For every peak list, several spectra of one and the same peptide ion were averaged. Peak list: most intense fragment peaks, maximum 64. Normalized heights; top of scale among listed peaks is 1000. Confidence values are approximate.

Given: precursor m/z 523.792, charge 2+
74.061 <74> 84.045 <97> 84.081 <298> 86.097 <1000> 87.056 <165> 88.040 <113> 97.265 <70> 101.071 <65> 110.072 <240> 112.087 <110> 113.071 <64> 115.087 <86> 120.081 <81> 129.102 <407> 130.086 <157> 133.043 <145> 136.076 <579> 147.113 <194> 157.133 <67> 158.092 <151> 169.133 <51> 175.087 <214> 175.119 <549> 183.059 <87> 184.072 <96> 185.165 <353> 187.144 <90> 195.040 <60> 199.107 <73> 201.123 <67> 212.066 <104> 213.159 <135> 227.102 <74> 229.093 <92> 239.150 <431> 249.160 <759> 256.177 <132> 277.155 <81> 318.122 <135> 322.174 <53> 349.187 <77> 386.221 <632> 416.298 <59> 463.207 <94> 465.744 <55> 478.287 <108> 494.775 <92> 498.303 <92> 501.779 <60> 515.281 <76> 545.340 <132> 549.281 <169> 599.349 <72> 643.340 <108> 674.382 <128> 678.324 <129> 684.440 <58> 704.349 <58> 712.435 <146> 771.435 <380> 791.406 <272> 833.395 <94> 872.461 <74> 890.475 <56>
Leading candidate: VRIETLC(cam)R
Confidence in the match: 99%
PTMs: carbamidomethylation on C7; Elemental formula: C43H79N15O13S; Cleavages seen: 6 of 7; Protein: Cyclic pyranopterin monophosphate synthase (moaC, P0A738); Protein positions: 97-104; Organism: Escherichia coli; Residues the ladder does not order: V1-R2
Annotated peaks: 175.119 [y1 +R], 549.281 [y4 +TLC(cam)], 678.324 [y5 +E], 791.406 [y6 +I], 256.177 [b2 +VR], 498.303 [b4 +IE], 599.349 [b5 +T], 712.435 [b6 +L], 872.461 [b7 +C(cam)], 158.092 [y1-NH3], 318.122 [y2-NH3], 465.744 [y7-NH3 2+], 239.150 [b2-NH3], 684.440 [a6], 515.281 [p-NH3 2+], 74.061 [imm(T)], 84.045 [imm(E-H2O)], 86.097 [imm(L/I)], 112.087 [imm(R-NH3)], 133.043 [imm(C(cam))]

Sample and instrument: Material from Escherichia coli was analysed. MS/MS fragmentation: HCD.